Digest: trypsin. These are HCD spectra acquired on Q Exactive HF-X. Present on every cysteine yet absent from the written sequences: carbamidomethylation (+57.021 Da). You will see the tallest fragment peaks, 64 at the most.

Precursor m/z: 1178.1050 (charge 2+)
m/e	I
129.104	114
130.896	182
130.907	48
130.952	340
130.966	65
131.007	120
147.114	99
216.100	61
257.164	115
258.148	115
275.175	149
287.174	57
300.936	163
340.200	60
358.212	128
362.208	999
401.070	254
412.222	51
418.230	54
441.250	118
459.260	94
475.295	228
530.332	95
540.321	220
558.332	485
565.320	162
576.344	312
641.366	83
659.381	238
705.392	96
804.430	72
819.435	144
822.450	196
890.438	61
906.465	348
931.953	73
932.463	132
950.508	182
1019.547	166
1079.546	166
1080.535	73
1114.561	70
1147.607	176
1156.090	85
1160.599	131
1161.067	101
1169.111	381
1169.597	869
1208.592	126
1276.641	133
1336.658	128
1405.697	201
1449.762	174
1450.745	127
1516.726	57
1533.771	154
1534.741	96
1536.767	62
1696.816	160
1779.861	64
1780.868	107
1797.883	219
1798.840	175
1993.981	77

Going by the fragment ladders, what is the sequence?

The 2+ precursor ion, m/z 1178.1050, has neutral mass 2354.195 Da.

y ions: C-terminus first, starting mass water plus a proton (19.018):
y1 147.114: +128.096 = K
y2 275.175: +128.061 = Q
y3 362.208: +87.033 = S
y4 475.295: +113.087 = L/I
y5 576.344: +101.049 = T
y6 705.392: +129.048 = E
y7 819.435: +114.043 = N
y8 906.465: +87.030 = S
y9 1019.547: +113.082 = L/I
y10 1147.607: +128.060 = Q
y11 1276.641: +129.034 = E
y12 1405.697: +129.056 = E
y13 1533.771: +128.074 = Q
y14 1696.816: +163.045 = Y
y15 1797.883: +101.067 = T
How far from the last y ion to MH+? 557.32 = a gap, not read here

b-ion series, N-terminus onward, starting at 1.007 (a proton):
b 287.174: +286.167 = a gap, not read here
b 358.212: +71.038 = A
b 459.260: +101.048 = T
b 558.332: +99.072 = V
b 659.381: +101.049 = T
b 822.450: +163.069 = Y
b 950.508: +128.058 = Q
b 1079.546: +129.038 = E
b 1208.592: +129.046 = E
b 1336.658: +128.066 = Q
b 1449.762: +113.104 = L/I
b 1779.861: +330.099 = a gap, not read here
b 1993.981: +214.120 = a gap, perhaps L/I + T
From the final b ion to the full peptide (MH+, water subtracted): 343.21 = a gap, not read here

These steps get as far as [286.167]ATVTYQEEQLSNETLSQK, leaving the gaps open. Mass does not tell L from I, so L stands for either.

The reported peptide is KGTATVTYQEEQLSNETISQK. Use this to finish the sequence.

The gap of 286.167 is KGT, calculated 286.164.
Total: 2354.160 Da calculated, 2354.195 Da from the precursor.

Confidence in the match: 99%
Marked peaks:
mz,ion
129.104,y1-H2O
147.114,y1
216.100,internal SQ
257.164,y2-H2O
258.148,y2-NH3
275.175,y2
287.174,b3
340.200,b4-H2O
358.212,b4
362.208,y3
441.250,b5-H2O
459.260,b5
475.295,y4
530.332,a6
540.321,b6-H2O
558.332,b6
576.344,y5
641.366,b7-H2O
659.381,b7
705.392,y6
804.430,b8-H2O
819.435,y7
822.450,b8
890.438,b16++
906.465,y8
931.953,b17-H2O++
932.463,b17-NH3++
950.508,b9
1019.547,y9
1079.546,b10
1147.607,y10
1169.111,precursor-H2O++
1169.597,precursor-NH3++
1208.592,b11
1276.641,y11
1336.658,b12
1405.697,y12
1449.762,b13
1516.726,y13-NH3
1533.771,y13
1536.767,b14
1696.816,y14
1779.861,b16
1780.868,y15-NH3
1797.883,y15
1993.981,b18